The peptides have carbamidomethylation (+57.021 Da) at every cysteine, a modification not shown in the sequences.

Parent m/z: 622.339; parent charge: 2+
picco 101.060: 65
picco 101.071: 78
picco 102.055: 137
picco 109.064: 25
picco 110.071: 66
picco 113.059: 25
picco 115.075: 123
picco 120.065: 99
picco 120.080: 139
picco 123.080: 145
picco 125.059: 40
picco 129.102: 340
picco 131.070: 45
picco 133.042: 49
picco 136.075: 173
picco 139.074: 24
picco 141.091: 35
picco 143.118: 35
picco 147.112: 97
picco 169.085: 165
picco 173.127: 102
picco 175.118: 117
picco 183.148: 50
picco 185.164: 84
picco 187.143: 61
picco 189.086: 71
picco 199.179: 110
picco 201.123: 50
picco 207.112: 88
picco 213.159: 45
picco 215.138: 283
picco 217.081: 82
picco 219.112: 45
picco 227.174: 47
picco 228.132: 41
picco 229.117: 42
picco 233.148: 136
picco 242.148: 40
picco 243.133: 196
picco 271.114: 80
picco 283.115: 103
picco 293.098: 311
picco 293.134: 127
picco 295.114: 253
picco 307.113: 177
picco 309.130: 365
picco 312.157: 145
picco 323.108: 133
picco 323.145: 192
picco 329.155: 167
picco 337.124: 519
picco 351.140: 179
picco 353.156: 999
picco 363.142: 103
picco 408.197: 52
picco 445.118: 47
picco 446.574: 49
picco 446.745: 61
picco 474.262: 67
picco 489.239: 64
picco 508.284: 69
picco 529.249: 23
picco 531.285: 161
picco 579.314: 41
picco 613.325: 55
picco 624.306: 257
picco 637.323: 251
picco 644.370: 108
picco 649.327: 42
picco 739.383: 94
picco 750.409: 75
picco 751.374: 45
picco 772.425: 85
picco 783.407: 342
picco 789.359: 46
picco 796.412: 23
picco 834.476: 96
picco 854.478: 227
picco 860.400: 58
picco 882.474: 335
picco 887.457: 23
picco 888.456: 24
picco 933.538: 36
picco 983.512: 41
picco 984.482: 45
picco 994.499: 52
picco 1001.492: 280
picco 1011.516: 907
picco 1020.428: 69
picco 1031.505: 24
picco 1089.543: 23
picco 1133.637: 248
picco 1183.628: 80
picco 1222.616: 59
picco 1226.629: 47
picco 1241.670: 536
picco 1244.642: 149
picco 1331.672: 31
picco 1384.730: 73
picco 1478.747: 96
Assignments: y1 +T at 120.07, y2 +L at 233.15, y9 at 1031.51, b2 +VL at 213.16, b7 at 783.41, b8 +V at 882.47, b9 +E at 1011.52, y1-H2O at 102.06, y2-H2O at 215.14, a2 at 185.16, a8 at 854.48, precursor-H2O^2 at 613.33
Hits:
  VLDRANNVELT, strong
Modified residues: none | Elemental formula: C52H90N16O19 | Theoretical neutral mass: 1242.6568 Da | Intensity explained: 20% | Bonds covered: 5 of 10 | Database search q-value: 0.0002 | Observed mass: 1242.663 Da | Residues whose order the peaks leave open: V1-L2, D3-N7

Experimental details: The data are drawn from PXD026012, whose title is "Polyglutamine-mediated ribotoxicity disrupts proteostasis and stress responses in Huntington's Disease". Species listed for the study: Homo sapiens and Mus musculus. Experimental condition: method: HCD, Orbitrap MS/MS peak list (MaxQuant). Digestion protease: trypsin. Where isotope peaks gave a fragment's charge, it was converted to its singly charged m/z.